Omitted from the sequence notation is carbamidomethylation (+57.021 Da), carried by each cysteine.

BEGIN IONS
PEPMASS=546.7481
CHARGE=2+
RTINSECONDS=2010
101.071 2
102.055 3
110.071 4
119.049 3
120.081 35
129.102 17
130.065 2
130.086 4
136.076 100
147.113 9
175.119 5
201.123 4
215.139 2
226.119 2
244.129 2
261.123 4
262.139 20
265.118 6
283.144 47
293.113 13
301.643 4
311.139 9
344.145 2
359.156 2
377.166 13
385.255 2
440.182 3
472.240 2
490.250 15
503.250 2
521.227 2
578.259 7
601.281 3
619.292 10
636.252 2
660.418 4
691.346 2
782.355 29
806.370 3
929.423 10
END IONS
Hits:
  YFYELDDK (prob. 0.99)
Modified residues: none
Chemical formula: C52H69N9O17
Calculated mass: 1091.4811 Da
Precursor mass error: +0.5 ppm
Intensity explained: 87%
Cleavages seen: 7 of 7
Neutral mass: 1091.482 Da
Residues whose order the peaks leave open: none
What each peak is: immonium E (102.055), immonium F (120.081), y1-H2O (129.102), y1-NH3 (130.086), immonium Y (136.076), y1 (147.113), y2-H2O (244.129), y2 (262.139), internal YE-CO (265.118), a2 (283.144), internal YE (293.113), b2 (311.139), internal LDD (344.145), y3-H2O (359.156), y3 (377.166), internal FYE (440.182), y4-H2O (472.240), y4 (490.250), internal YELD (521.227), y5-H2O (601.281), y5 (619.292), y6 (782.355), y7 (929.423)

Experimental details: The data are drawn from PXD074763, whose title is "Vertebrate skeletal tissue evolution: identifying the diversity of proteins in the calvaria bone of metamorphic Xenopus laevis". Organism: Xenopus laevis. Experimental condition: material: calvaria bone (frontoparietal); time: stage NF60 (metamorphic tadpole). Proteins were proteolysed with trypsin. The instrument in this experiment was Q Exactive HF-X; ions were fragmented by HCD.